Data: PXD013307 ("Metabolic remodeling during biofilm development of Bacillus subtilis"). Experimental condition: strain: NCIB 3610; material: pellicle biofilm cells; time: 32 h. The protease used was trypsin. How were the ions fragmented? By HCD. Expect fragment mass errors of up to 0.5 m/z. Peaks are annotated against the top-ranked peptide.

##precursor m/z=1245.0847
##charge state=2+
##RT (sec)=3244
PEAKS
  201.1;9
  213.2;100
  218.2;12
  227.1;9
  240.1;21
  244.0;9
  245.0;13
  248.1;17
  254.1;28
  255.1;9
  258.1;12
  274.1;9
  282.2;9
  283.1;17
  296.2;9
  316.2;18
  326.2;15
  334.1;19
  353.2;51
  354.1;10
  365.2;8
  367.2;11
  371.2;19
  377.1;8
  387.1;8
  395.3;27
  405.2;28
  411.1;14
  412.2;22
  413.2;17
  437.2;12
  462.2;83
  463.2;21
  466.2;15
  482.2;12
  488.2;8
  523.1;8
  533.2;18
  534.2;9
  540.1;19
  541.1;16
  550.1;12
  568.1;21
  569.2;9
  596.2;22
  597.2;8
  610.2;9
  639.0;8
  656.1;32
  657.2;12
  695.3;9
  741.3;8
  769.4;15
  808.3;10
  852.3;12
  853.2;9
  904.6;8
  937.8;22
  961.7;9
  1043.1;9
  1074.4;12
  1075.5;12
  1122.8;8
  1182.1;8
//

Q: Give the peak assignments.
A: 248.1 y2 +TK, 411.1 y3 +Y, 482.2 y4 +A, 596.2 y5 +N, 695.3 y6 +V, 808.3 y7 +L, 1074.4 y9 +HE, 961.7 y16²⁺, 1043.1 y17²⁺ +Y, 334.1 b3 +MSD, 405.2 b4 +A, 568.1 b5 +Y, 387.1 b4-H2O, 550.1 b5-H2O, 377.1 a4, 540.1 a5, 569.2 b5+i, 597.2 y5+i

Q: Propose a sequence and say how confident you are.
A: MSDAYIEESFLEHELVNAYTK - near certain

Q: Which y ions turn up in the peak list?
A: y2, y3, y4, y5, y6, y7, y9, y16 and y17.

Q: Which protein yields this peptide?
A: Toxin YokI (yokI, O31998), residues 90 to 110.